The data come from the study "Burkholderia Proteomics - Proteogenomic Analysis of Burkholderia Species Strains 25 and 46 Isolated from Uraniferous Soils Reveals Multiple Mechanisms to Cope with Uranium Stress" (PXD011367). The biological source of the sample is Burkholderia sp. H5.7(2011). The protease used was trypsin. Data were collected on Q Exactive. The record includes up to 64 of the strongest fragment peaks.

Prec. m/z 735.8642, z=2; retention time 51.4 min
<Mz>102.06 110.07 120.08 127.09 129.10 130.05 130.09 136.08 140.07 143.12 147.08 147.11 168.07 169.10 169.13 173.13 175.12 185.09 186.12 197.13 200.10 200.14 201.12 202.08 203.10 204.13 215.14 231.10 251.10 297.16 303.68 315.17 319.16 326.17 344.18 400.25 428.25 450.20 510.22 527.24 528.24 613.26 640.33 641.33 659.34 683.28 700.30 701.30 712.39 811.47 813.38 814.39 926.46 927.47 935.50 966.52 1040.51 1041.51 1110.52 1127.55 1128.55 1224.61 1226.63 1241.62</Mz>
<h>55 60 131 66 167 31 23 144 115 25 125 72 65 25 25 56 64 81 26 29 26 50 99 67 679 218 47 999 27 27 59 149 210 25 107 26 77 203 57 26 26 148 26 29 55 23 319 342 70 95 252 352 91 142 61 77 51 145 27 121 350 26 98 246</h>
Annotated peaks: 147.11 is y1+; 204.13 is y2+; 319.16 is y3+; 450.20 is y4+; 613.26 is y5+; 700.30 is y6+; 813.38 is y7+; 926.46 is y8+; 1040.51 is y9+; 1127.55 is y10+; 231.10 is b2+; 344.18 is b3+; 129.10 is y1-H2O+; 130.09 is y1-NH3+; 186.12 is y2-H2O+; 1110.52 is y10-NH3+; 326.17 is b3-H2O+; 527.24 is b5-H2O+; 640.33 is b6-H2O+; 203.10 is a2+; 173.13 is LS-CO internal; 201.12 is LS internal; 202.08 is SN internal; 251.10 is SY internal; 297.16 is LSN-H2O internal; 315.17 is LSN internal; 428.25 is LSNL internal; 102.06 is Imm-E; 136.08 is Imm-Y
Candidate sequences:
- TELSNLLSYMDGK | 0.99
Chemical formula: C63H103N15O23S
Calculated mass: 1469.7072 Da
Mass error: +4.5 ppm
Matched intensity: 58%
Bonds covered: 11 of 12
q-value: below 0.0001
Order not shown by the fragments: T1-E2